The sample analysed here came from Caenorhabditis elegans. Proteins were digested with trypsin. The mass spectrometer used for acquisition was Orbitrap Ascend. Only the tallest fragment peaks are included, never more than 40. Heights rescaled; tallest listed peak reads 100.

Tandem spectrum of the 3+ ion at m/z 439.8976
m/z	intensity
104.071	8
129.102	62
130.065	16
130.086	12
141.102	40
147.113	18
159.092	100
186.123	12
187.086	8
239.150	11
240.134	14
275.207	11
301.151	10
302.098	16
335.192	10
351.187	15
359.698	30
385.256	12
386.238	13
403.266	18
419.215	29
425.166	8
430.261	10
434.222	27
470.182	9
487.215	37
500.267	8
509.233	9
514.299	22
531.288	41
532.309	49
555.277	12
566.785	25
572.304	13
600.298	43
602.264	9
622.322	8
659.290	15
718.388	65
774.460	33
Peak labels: 147.113: y1 | 275.207: y2 | 403.266: y3 | 532.309: y4 | 718.388: y5 | 359.698: y5++ | 566.785: y9++ | 186.123: b1 | 301.151: b2 | 487.215: b4 | 600.298: b5 | 129.102: y1-H2O | 130.086: y1-NH3 | 385.256: y3-H2O | 386.238: y3-NH3 | 514.299: y4-H2O | 351.187: y5-NH3++ | 500.267: y8-H2O++ | 572.304: a5 | 434.222: prec-NH3+++ | 302.098: int. DEG | 159.092: imm. W
Peptide call: (cam)-KDEGIWEQKK - 60%; K(cam)DEGIWEQKK - 30%
Localization is not certain.
Protein: Mitotic chromosome and X-chromosome-associated protein mix-1 (mix-1, Q09591)
Residues: 850-859
Taxon: Caenorhabditis elegans